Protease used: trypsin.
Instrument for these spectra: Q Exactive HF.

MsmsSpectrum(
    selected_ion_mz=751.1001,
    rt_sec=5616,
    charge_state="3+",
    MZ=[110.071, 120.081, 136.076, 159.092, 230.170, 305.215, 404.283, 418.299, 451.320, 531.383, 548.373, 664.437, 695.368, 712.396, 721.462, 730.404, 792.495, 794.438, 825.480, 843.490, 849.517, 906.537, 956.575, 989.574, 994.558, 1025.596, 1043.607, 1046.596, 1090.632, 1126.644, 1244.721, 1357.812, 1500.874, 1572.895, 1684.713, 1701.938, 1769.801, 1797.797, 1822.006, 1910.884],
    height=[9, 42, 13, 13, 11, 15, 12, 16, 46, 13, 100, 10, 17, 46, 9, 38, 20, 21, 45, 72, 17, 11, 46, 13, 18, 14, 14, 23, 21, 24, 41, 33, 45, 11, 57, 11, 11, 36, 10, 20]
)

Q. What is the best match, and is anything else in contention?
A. [TMTpro]-GPSPSLLSTISLDMPK[TMTpro] (prob. 99%)

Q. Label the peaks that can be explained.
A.
  305.215 whole tag
  451.320 y1
  548.373 y2
  712.396 b5-H2O
  730.404 b5
  794.438 y4
  825.480 b6-H2O
  843.490 b6
  956.575 b7
  994.558 y6
  1025.596 b8-H2O
  1043.607 b8
  1126.644 b9-H2O
  1572.895 b13

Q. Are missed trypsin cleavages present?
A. Zero.

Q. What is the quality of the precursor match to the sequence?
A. The mass error is -0.3 ppm, as the calculated m/z is 751.1003.